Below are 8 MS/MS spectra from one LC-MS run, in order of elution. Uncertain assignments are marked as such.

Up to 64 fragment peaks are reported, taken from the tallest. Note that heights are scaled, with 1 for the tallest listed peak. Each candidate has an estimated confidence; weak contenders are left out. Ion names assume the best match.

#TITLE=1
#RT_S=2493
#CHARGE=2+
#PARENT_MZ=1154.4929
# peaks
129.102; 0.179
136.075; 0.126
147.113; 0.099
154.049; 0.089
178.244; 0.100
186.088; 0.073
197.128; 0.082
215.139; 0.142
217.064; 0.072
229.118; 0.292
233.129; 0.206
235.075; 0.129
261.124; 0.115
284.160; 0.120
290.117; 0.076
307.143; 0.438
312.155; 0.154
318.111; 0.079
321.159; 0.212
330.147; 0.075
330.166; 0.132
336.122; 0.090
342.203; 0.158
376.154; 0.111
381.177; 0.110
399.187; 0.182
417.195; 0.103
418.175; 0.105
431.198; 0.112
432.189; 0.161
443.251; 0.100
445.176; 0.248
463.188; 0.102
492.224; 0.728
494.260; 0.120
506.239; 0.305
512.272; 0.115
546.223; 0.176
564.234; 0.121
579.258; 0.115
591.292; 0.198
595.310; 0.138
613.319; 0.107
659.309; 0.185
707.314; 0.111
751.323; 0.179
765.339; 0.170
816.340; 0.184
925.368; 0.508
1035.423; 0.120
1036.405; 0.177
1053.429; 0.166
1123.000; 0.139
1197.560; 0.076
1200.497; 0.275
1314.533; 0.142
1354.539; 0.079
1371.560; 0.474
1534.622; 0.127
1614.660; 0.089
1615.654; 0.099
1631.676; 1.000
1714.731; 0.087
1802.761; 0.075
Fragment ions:
- y1 +K, 147.113
- y2 +C(pam), 321.159
- y4 +GQ, 506.239
- y6 +C(cam)V, 765.339
- y7 +C(cam), 925.368
- y8 +Q, 1053.429
- y9 +F, 1200.497
- y10 +N, 1314.533
- y11 +G, 1371.560
- y12 +Y, 1534.622
- y13 +P, 1631.676
- y13++, 816.340
- b2 +LD, 229.118
- b3 +L, 342.203
- b4 +T, 443.251
- b15, 1802.761
- y1-H2O, 129.102
- y3-NH3, 432.189
- y8-NH3, 1036.405
- y11-NH3, 1354.539
- y13-NH3, 1614.660
- b5-H2O, 512.272
- b6-CH4SO, 613.319
- b6-H2O, 659.309
- int(GQ), 186.088
- int(LT-H2O), 197.128
- int(LT), 215.139
- int(SM(ox)-H2O), 217.064
- int(PY-CO), 233.129
- int(SM(ox)), 235.075
- int(PY), 261.124
- int(DLT-H2O), 312.155
- int(TSM(ox)-H2O), 318.111
- int(DLT), 330.166
- int(TSM(ox)), 336.122
- int(DLTS), 417.195
- int(PYGNF), 579.258
- int(PYGNFQ), 707.314
- immonium Y, 136.075
- y13-NH3 13C, 1615.654
Call: LDLTSM(ox)PYGNFQC(cam)C(cam)VGQC(pam)K (0.90)
PTMs: oxidation on M6, carbamidomethylation on C13, carbamidomethylation on C14 and propionamide on C18
Bond coverage: 14 of 18

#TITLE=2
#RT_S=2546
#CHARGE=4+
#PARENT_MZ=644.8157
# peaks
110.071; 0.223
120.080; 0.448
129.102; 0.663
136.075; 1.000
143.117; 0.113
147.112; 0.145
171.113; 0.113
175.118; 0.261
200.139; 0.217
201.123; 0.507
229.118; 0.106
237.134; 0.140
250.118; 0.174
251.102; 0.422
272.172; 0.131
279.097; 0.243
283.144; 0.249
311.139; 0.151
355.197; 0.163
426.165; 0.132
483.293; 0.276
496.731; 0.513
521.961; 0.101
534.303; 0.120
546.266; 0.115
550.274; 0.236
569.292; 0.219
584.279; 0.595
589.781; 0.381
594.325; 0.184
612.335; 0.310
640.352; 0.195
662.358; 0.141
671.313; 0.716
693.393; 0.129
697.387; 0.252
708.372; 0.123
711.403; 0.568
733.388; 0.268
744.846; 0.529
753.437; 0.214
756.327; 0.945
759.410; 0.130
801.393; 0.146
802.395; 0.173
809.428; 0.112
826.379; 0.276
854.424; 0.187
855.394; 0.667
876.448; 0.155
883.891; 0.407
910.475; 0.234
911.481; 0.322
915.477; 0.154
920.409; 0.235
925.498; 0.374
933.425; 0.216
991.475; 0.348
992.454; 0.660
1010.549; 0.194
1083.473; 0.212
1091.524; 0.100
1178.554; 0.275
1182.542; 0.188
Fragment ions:
- y1 +R, 175.118
- y4 +HEE(me), 584.279
- y6 +GD, 756.327
- y7 +V, 855.394
- y8 +H, 992.454
- y8++, 496.731
- y9 +V, 1091.524
- y9++, 546.266
- y10 +S, 1178.554
- y10++, 589.781
- y11++ +Y, 671.313
- y12++ +F, 744.846
- y13++ +Y, 826.379
- y14++ +D, 883.891
- y15++ +V, 933.425
- b2 +DI, 229.118
- b6, 612.335
- b7 +V, 711.403
- b9 +VD, 925.498
- b6-H2O, 594.325
- b7-H2O, 693.393
- a2, 201.123
- int(VH), 237.134
- int(YS), 251.102
- int(DY), 279.097
- int(YF-CO), 283.144
- int(YF), 311.139
- int(PGTV), 355.197
- int(DYF), 426.165
- int(PGTVVD), 569.292
- immonium H, 110.071
- immonium F, 120.080
- immonium Y, 136.075
Call: DIKPGTVVDYFYSVHVGDHEE(me)R (0.45) or DIKPGTVVDYFYSVHVGDHE(me)ER (0.45)
These differ only in where the modification sits.

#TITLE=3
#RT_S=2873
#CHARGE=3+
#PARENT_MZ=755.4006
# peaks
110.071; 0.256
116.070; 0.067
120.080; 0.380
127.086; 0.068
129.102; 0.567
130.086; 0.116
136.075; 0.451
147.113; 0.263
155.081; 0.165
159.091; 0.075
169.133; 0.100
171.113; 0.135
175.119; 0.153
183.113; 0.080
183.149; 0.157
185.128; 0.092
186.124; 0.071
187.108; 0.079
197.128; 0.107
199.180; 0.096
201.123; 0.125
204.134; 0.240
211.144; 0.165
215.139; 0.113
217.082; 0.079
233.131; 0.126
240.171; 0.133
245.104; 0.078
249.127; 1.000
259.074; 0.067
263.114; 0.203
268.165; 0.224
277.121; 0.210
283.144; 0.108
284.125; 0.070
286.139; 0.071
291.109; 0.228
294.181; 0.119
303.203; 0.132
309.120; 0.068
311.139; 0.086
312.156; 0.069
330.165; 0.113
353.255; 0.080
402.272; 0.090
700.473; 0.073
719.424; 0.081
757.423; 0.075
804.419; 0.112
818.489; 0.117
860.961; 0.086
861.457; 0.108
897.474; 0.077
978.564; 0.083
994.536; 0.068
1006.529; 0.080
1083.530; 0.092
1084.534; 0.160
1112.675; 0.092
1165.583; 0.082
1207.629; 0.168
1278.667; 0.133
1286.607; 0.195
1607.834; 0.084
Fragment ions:
- y1 +K, 147.113
- y2 +G, 204.134
- y3 +V, 303.203
- y4 +V, 402.272
- y7 +GKI, 700.473
- y9 +YD, 978.564
- y11 +ND, 1207.629
- y12 +A, 1278.667
- y15 +SEL, 1607.834
- y15++, 804.419
- y16++ +I, 860.961
- y19++ +GPI, 994.536
- b2 +M(diox)I, 277.121
- y1-H2O, 129.102
- y1-NH3, 130.086
- y2-H2O, 186.124
- y2-NH3, 187.108
- a2, 249.127
- int(IGP), 268.165
- int(ISE-H2O), 312.156
- int(ISE), 330.165
- immonium Y, 136.075
- y16++ 13C, 861.457
Call: M(diox)IGPIISELANDYDGKIVVGK (0.85)
PTMs: dioxidation on M1
Bond coverage: 11 of 20

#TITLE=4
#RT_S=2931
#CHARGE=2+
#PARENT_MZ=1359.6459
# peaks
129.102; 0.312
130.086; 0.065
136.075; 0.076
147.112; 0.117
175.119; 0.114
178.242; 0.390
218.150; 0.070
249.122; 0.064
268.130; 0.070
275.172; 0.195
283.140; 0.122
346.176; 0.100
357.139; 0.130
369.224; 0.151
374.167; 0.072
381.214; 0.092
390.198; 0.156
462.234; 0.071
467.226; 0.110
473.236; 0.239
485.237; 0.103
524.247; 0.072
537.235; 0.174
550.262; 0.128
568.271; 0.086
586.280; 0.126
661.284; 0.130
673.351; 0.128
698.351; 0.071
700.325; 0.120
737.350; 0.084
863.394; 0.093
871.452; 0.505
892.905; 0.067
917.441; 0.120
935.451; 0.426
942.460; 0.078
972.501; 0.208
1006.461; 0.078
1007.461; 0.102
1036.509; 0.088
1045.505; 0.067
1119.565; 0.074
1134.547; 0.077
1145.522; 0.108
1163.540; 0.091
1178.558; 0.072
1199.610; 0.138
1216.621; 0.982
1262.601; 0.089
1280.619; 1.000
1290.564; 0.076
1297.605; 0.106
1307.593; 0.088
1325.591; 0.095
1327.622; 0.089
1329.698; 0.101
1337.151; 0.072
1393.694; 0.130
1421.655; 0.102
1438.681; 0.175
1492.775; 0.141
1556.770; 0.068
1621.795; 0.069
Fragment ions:
- y1 +K, 147.112
- y2 +A, 218.150
- y3 +G, 275.172
- y4 +D, 390.198
- y5 +M(ox), 537.235
- y7 +SI, 737.350
- y9 +PT, 935.451
- y10 +T, 1036.509
- y12 +PF, 1280.619
- y13 +I, 1393.694
- y14 +Y, 1556.770
- b4, 357.139
- b5 +K, 485.237
- b6 +T, 586.280
- b7 +N, 700.325
- b8 +Y, 863.394
- b12, 1325.591
- b13 +I, 1438.681
- y1-H2O, 129.102
- y1-NH3, 130.086
- y5-CH4SO, 473.236
- y7-CH4SO, 673.351
- y9-CH4SO, 871.452
- y9-H2O, 917.441
- y10-CH4SO, 972.501
- y11-CH4SO, 1119.565
- y12-CH4SO, 1216.621
- y12-H2O, 1262.601
- y13-CH4SO, 1329.698
- y14-CH4SO, 1492.775
- b5-H2O, 467.226
- b6-H2O, 568.271
- b11-NH3, 1145.522
- b12-H2O, 1307.593
- b13-NH3, 1421.655
- a12, 1297.605
- int(FT), 249.122
- int(PFT), 346.176
- int(PTSIM(ox)D), 661.284
- immonium Y, 136.075
Call: (+26)-ASDGKTNYEGLYIPFTPTSIM(ox)DGAK (0.85)
PTMs: an acetaldehyde adduct on the N-terminus and oxidation on M21
Bond coverage: 16 of 24

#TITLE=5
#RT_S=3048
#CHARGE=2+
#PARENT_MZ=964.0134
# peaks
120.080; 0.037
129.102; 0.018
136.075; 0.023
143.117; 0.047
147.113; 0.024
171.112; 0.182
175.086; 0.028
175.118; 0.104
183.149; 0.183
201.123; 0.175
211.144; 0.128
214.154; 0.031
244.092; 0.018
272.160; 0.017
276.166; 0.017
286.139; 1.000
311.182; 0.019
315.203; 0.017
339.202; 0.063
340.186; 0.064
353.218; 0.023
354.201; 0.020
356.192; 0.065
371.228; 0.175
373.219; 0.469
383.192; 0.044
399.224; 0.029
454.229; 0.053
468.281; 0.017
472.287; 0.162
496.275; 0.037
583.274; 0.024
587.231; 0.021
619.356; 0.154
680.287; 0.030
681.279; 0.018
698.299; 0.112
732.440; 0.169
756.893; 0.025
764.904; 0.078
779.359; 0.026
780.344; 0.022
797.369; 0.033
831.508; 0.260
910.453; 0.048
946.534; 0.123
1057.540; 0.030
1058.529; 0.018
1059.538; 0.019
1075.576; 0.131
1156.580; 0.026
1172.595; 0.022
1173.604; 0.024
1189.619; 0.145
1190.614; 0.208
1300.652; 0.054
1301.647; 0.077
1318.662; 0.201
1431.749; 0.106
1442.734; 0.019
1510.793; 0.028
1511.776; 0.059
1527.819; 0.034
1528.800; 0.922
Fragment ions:
- y1 +R, 175.118
- y2 +T, 276.166
- y3 +P, 373.219
- y4 +V, 472.287
- y5 +F, 619.356
- y6 +L, 732.440
- y7 +V, 831.508
- y8 +D, 946.534
- y9 +E, 1075.576
- y10 +N, 1189.619
- y11 +Q(deam), 1318.662
- y12 +L, 1431.749
- y13 +P, 1528.800
- y13++, 764.904
- b2 +VA, 171.112
- b3 +D, 286.139
- b4 +I, 399.224
- b5 +P, 496.275
- y3-NH3, 356.192
- y10-NH3, 1172.595
- y11-H2O, 1300.652
- y11-NH3, 1301.647
- y13-H2O, 1510.793
- y13-NH3, 1511.776
- a2, 143.117
- a4, 371.228
- a5, 468.281
- int(IP-CO), 183.149
- int(IP), 211.144
- int(Q(deam)N), 244.092
- int(PLQ(deam)), 340.186
- int(PLQ(deam)N), 454.229
- int(PLQ(deam)NE), 583.274
- int(PLQ(deam)NED), 698.299
- immonium F, 120.080
- y10-NH3 13C, 1173.604
- y10 13C, 1190.614
Call: VADIPLQ(deam)NEDVLFVPTR (0.55) or VADIPLQN(deam)EDVLFVPTR (0.45)
These differ only in where the modification sits.

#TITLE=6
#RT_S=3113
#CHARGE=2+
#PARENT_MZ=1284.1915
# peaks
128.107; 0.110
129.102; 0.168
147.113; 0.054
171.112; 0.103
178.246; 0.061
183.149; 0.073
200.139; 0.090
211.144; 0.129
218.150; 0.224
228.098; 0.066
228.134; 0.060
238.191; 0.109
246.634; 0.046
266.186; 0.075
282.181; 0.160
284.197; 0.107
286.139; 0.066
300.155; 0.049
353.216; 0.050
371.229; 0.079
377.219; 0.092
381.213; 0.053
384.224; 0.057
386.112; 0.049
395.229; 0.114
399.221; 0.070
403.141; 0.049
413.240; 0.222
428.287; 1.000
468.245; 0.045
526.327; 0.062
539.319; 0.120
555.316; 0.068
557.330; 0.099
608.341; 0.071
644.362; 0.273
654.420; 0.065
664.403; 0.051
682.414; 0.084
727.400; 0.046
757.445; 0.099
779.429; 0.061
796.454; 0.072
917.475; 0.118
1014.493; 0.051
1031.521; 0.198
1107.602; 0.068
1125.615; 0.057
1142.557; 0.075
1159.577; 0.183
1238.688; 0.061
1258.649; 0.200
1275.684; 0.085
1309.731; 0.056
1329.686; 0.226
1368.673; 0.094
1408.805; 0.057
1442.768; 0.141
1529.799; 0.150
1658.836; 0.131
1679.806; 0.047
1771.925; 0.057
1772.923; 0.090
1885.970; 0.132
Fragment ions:
- y1 +K, 147.113
- y2 +A, 218.150
- y4 +PL, 428.287
- y5 +E, 557.330
- y6 +S, 644.362
- y7 +I, 757.445
- y8 +C(cam), 917.475
- y9 +N, 1031.521
- y10 +Q, 1159.577
- y11 +V, 1258.649
- y12 +A, 1329.686
- y13 +L, 1442.768
- y14 +S, 1529.799
- y15 +E, 1658.836
- y16 +L, 1771.925
- y17 +N, 1885.970
- b2 +(ac)-IK, 284.197
- b3 +E, 413.240
- b4 +I, 526.327
- b6 +GV, 682.414
- b7 +N, 796.454
- b10 +LES, 1125.615
- b12 +LA, 1309.731
- b13 +V, 1408.805
- y1-H2O, 129.102
- y2-H2O, 200.139
- y5-H2O, 539.319
- y9-NH3, 1014.493
- y10-NH3, 1142.557
- b2-H2O, 266.186
- b3-H2O, 395.229
- b6-H2O, 664.403
- b7-NH3, 779.429
- b10-H2O, 1107.602
- a1, 128.107
- a6, 654.420
- precursor-NH3++, 1275.684
- int(IG), 171.112
- int(PL-CO), 183.149
- int(PL), 211.144
- int(NL), 228.134
- int(PLA), 282.181
- int(EIG), 300.155
- int(KEI-H2O), 353.216
- int(KEI), 371.229
- int(IGVN), 384.224
- int(EIGV), 399.221
- int(QNC(cam)), 403.141
- y16 13C, 1772.923
Call: (ac)-IKEIGVNLESLAVQNC(cam)ISEPLAK (0.85)
PTMs: acetylation on the N-terminus and carbamidomethylation on C16
Bond coverage: 19 of 22

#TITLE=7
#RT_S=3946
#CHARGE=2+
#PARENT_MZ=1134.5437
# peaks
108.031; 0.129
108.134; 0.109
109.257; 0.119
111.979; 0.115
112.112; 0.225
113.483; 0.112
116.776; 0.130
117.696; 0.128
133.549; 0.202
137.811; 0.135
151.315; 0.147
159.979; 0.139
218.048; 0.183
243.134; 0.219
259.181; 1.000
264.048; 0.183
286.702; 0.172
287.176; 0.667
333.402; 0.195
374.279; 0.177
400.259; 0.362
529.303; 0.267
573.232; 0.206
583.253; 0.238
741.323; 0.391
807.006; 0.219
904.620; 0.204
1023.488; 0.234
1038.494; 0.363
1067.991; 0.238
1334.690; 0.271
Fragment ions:
- y4, 583.253
- y6 +SA, 741.323
- y9 +PSL, 1038.494
- b2 +(+26)-FI, 287.176
- b3 +L, 400.259
- b4 +E, 529.303
- a2, 259.181
- int(LE), 243.134
Call: (+26)-FILEGEEEIGSPSLSAFC(cam)EK (0.40)

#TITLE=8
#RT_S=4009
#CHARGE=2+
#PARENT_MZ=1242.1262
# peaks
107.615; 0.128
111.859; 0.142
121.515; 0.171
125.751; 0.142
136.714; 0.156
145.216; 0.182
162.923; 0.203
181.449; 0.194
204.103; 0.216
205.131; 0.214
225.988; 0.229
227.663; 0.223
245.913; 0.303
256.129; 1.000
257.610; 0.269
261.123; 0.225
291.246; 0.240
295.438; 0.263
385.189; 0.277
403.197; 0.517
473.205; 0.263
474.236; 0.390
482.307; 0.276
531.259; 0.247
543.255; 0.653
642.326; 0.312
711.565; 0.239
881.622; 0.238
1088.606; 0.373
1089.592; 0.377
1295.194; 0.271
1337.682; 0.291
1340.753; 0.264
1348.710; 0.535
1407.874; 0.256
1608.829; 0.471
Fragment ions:
- y9, 1088.606
- y11 +PY, 1348.710
- y13 +PY, 1608.829
- b2 +(ac)-VN, 256.129
- b3 +F, 403.197
- b4 +A, 474.236
- b3-H2O, 385.189
- b5-H2O, 543.255
- b6-H2O, 642.326
- int(PY), 261.123
- int(PYPD), 473.205
Call: (ac)-VNFASVQSPYPYPDFLDLQLK (0.40)

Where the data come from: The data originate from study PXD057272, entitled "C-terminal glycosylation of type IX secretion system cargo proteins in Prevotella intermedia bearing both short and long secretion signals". The material is from Prevotella intermedia ATCC 25611 = DSM 20706. Anaerobic culture 24 h; membrane, vesicle and culture fluid fractions; partial TFMS deglycosylation; SDS-PAGE into 12 gel segments, in-gel trypsin digestion; nanoLC-MS/MS on Orbitrap Fusion Lumos with FAIMS (-25/-45 V), HCD and targeted CID. The sample: strain: ATCC 25611; medium: brain-heart infusion and tryptic soy broth with hemin, vitamin K and cysteine; time: 24 h growth. Peptides were produced with trypsin as the protease. Mass spectrometer: Orbitrap Fusion Lumos.